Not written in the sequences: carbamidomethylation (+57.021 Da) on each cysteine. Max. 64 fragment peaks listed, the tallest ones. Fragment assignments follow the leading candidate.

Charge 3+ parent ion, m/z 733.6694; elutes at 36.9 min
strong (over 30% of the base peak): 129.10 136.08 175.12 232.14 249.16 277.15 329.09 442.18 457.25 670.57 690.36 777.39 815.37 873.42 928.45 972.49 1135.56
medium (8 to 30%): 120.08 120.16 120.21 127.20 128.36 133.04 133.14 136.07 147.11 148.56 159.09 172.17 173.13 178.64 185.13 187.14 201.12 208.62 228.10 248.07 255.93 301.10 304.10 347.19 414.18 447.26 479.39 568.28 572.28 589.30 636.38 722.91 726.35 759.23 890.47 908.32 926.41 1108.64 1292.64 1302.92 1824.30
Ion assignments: 120.08 (imm(F)); 133.04 (imm(C(cam))); 136.08 (imm(Y)); 175.12 (y1); 232.14 (y2); 249.16 (a2); 277.15 (b2); 568.28 (y9^2+); 589.30 (y5); 726.35 (y6); 873.42 (y7); 926.41 (y16^2+); 972.49 (y8); 1135.56 (y9)
Ranking: {"LYAGCGDNNVYVFHLEDGR": "99%"}
Modifications: only the fixed ones | Theoretical neutral mass: 2197.9851 Da | Cleavages seen: 9 of 18 | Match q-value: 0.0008 | Order taken from the database: L1-Y2, G4-V10, L15-D17

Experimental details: The protease used was trypsin. Instrument of acquisition: Orbitrap Fusion.